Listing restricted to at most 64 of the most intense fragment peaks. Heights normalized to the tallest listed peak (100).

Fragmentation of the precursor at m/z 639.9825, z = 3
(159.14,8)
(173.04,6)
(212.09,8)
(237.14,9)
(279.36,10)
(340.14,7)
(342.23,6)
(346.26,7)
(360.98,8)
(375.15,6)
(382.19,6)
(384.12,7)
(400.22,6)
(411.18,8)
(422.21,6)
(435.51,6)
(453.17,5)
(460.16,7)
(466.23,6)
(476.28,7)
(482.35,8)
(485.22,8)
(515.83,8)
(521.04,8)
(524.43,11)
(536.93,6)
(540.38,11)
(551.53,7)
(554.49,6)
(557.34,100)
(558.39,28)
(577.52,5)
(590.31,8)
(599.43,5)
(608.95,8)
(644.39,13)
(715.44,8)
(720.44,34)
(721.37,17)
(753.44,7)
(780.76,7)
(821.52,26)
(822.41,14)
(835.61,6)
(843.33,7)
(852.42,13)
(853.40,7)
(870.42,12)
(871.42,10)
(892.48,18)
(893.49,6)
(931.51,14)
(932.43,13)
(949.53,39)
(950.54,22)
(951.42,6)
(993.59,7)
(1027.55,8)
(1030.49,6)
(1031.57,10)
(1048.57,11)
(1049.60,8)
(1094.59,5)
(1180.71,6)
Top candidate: YGYSSVGGVVGATYPNQAK, 0.99
Mods: none | Molecular formula: C86H128N22O28 | Explained intensity: 63% | Backbone bonds with an ion: 9 of 18 | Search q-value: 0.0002 | Species: Ruminiclostridium cellulolyticum | Measured neutral mass: 1916.926 Da | Order not shown by the fragments: Y1-Y3, S4-V9, Q17-K19
Identified fragments:
ion	m/z
y5	557.34
y9	949.53
y6	720.44
y5 isotope	558.39
y7	821.52
y9 isotope	950.54
y8	892.48
y6 isotope	721.37
y9-18	931.51
y7 isotope	822.41
b9-18	852.42
b9	870.42
y10	1048.57
y5^2	279.36
y10-17	1031.57
b10^2	485.22
y10 isotope	1049.60
y15-18^2	715.44
y10-18^2	515.83
b8-18	753.44
b3	384.12
b10-18^2	476.28
y3	346.26
b9-18 isotope	853.40
y4	460.16
y9-18^2	466.23
y8 isotope	893.49
b4-18	453.17

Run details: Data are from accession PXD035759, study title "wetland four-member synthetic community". The sample: organism: Ruminiclostridium cellulolyticum + Desulfovibrio vulgaris + Methanospirillum hungatei + Methanosaeta concilii; strain: H10 + Hildenborough + JF-1 + GP6; material: cells (quad-culture cell pellet); medium: modified VM medium with 10 g/L cellulose. The enzyme used for digestion was trypsin. Note that the data were acquired on LTQ Orbitrap Elite with HCD fragmentation. MS2 resolution: low (0.5 m/z tolerance).